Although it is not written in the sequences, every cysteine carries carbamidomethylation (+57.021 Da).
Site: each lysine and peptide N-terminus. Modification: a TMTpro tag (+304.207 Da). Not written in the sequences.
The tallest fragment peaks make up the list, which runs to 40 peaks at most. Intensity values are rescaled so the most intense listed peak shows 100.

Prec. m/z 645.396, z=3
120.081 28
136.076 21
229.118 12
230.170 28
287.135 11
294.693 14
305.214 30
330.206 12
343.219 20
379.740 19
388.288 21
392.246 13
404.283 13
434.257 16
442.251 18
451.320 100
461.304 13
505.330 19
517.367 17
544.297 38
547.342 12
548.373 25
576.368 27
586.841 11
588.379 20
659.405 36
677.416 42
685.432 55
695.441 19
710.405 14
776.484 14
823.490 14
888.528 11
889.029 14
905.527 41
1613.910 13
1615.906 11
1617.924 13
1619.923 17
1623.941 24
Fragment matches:
mz,ion
451.320,y1+ +K
695.441,y3+ +PF
434.257,b1+ +E
547.342,b2+ +L
710.405,b3+ +Y
823.490,b4+ +L
120.081,imm F
136.076,imm Y
305.214,whole tag
Peptide matches:
- ELYLLFRPFK - 99%
Matched intensity: 28%; Backbone bonds with an ion: 6 of 9; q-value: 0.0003; Residues whose order the peaks leave open: L5-R7, P8-F9

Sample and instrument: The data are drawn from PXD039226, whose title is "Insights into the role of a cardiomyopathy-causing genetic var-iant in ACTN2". Species sampled: Mus musculus. Recorded for this sample: strain: C57BL/6J; material: embryonic heart ventricle; time: embryonic day 15.5; multiplexed genotypes: wild type and homozygous Actn2 p.Met228Thr (6 each). For digestion, trypsin was used. Note that the instrument was Q Exactive HF.